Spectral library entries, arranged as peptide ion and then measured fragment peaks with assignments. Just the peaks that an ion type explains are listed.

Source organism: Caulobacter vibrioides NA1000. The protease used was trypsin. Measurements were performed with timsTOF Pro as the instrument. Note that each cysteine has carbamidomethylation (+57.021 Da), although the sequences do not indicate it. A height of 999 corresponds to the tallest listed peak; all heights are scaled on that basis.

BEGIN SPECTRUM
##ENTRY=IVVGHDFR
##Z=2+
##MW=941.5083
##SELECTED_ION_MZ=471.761
mz 195.088 intens 17 "GH internal" / mz 213.158 intens 11 "b2" / mz 253.090 intens 27 "HD internal" /
mz 305.161 intens 59 "y2-NH3" / mz 310.114 intens 66 "GHD internal" / mz 322.187 intens 304 "y2" /
mz 356.681 intens 21 "y6-H2O 2+" / mz 409.184 intens 72 "VGHD internal" / mz 415.218 intens 20 "y7 2+" /
mz 420.187 intens 14 "y3-NH3" / mz 437.213 intens 96 "y3" / mz 457.184 intens 26 "GHDF internal" /
mz 574.270 intens 166 "y4" / mz 614.268 intens 54 "y5-NH3" / mz 621.337 intens 31 "b6" /
mz 631.292 intens 642 "y5" / mz 713.340 intens 60 "y6-NH3" / mz 730.364 intens 999 "y6" /
mz 812.404 intens 14 "y7-NH3" / mz 829.429 intens 165 "y7"
END SPECTRUM
Confidence: 0.99

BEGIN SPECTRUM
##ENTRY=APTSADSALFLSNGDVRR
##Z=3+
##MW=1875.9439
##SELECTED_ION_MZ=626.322
mz 339.165 intens 39 "b4-H2O" / mz 387.190 intens 20 "DSAL internal" / mz 402.212 intens 60 "y7 2+" /
mz 413.259 intens 26 "y3-NH3" / mz 430.289 intens 116 "y3" / mz 532.294 intens 28 "y9 2+" /
mz 545.313 intens 26 "y4" / mz 588.838 intens 42 "y10 2+" / mz 602.331 intens 45 "y5" /
mz 612.255 intens 38 "b7-H2O" / mz 624.344 intens 54 "y11 2+" / mz 667.861 intens 186 "y12 2+" /
mz 760.894 intens 240 "y14 2+" / mz 786.393 intens 75 "y7-NH3" / mz 899.463 intens 31 "y8-NH3" /
mz 1046.543 intens 77 "y9-NH3" / mz 1334.713 intens 420 "y12" / mz 1449.746 intens 303 "y13" /
mz 1520.785 intens 310 "y14" / mz 1589.795 intens 168 "y15-H2O" / mz 1607.819 intens 677 "y15" /
mz 1690.849 intens 208 "y16-H2O" / mz 1708.858 intens 971 "y16" / mz 1787.901 intens 115 "y17-H2O" /
mz 1805.914 intens 999 "y17"
END SPECTRUM
Confidence: 0.99

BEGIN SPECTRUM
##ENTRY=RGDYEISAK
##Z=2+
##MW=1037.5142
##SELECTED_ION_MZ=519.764
mz 305.181 intens 50 "y3" / mz 329.155 intens 17 "b3" / mz 367.682 intens 12 "b6 2+" /
mz 411.195 intens 14 "b7 2+" / mz 418.263 intens 20 "y4" / mz 437.704 intens 13 "b8-H2O 2+" /
mz 492.217 intens 18 "b4" / mz 593.267 intens 80 "a5" / mz 604.236 intens 14 "b5-NH3" /
mz 621.262 intens 240 "b5" / mz 706.353 intens 65 "a6" / mz 710.371 intens 19 "y6" /
mz 734.345 intens 95 "b6" / mz 793.384 intens 53 "a7" / mz 803.369 intens 55 "b7-H2O" /
mz 821.381 intens 35 "b7" / mz 864.421 intens 94 "y8-H2O" / mz 882.418 intens 12 "y8" /
mz 892.412 intens 69 "b8" / mz 1038.521 intens 999 "prec"
END SPECTRUM
Confidence: 0.99

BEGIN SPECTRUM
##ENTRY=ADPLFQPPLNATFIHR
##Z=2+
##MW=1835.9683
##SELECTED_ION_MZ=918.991
mz 276.134 intens 20 "FQ internal" / mz 284.125 intens 49 "b3" / mz 312.175 intens 31 "y2" /
mz 358.211 intens 100 "PLF internal" / mz 369.215 intens 99 "a4" / mz 397.209 intens 212 "b4" /
mz 425.259 intens 22 "y3" / mz 486.271 intens 169 "y8 2+" / mz 534.808 intens 21 "y9 2+" /
mz 544.277 intens 351 "b5" / mz 572.335 intens 46 "y4" / mz 583.320 intens 51 "y10 2+" /
mz 638.840 intens 30 "y11-NH3 2+" / mz 672.335 intens 452 "b6" / mz 673.377 intens 78 "y5" /
mz 720.892 intens 19 "y12 2+" / mz 744.406 intens 30 "y6" / mz 769.382 intens 26 "b7" /
mz 825.958 intens 193 "y14 2+" / mz 1068.600 intens 56 "y9" / mz 1148.618 intens 53 "y10-NH3" /
mz 1165.648 intens 999 "y10" / mz 1293.710 intens 60 "y11" / mz 1650.917 intens 277 "y14"
END SPECTRUM
Confidence: 0.99